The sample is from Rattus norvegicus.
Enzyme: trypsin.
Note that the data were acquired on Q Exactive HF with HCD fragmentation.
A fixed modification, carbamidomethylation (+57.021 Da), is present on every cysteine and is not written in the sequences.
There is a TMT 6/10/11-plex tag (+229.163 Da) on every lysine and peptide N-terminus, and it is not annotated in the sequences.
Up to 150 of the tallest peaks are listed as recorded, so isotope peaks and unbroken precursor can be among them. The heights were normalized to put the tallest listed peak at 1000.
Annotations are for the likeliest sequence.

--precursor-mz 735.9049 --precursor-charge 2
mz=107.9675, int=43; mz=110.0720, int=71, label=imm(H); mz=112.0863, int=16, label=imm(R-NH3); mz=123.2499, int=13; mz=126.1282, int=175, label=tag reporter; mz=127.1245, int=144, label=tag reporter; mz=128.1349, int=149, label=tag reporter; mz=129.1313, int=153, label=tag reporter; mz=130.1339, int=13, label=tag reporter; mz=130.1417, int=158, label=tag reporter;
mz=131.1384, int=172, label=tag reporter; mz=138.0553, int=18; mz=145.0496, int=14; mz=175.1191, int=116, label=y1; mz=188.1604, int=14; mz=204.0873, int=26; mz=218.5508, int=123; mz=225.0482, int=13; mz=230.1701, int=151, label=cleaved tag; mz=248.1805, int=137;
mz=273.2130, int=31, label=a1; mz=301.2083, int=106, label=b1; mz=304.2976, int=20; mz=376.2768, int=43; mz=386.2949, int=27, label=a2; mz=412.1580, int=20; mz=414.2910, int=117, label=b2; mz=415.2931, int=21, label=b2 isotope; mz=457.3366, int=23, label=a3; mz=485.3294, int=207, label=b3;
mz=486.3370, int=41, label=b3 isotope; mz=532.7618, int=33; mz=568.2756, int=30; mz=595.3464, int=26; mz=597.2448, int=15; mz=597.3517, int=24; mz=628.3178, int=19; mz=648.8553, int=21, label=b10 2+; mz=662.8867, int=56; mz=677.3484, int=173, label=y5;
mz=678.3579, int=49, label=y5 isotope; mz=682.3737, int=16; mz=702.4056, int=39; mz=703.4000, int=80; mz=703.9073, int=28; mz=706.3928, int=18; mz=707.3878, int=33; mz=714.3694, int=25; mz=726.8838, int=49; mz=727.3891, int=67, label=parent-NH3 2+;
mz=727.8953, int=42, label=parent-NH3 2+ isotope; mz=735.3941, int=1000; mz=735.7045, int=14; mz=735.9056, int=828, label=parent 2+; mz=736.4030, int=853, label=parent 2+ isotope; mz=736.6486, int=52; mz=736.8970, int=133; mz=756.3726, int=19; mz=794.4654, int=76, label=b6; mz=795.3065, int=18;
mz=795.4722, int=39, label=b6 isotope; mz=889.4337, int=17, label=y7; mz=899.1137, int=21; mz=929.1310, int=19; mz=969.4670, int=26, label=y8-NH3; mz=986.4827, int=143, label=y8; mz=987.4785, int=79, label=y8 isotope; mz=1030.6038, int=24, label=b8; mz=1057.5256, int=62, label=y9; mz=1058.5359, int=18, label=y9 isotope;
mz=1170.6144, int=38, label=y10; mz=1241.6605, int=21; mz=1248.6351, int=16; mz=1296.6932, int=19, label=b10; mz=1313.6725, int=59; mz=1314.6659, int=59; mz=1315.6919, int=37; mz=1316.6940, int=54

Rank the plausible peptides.
ALAPPDVHHER
Match confidence: very high, 99%

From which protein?
Zinc transporter 7 (Slc30a7, Q5BJM8), residues 130 to 140.

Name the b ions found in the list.
b1, b2, b3, b6, b8 and b10.

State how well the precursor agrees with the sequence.
The theoretical m/z is 735.9044, which gives an error of +0.7 ppm.

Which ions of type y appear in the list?
y1, y5, y7, y8, y9 and y10.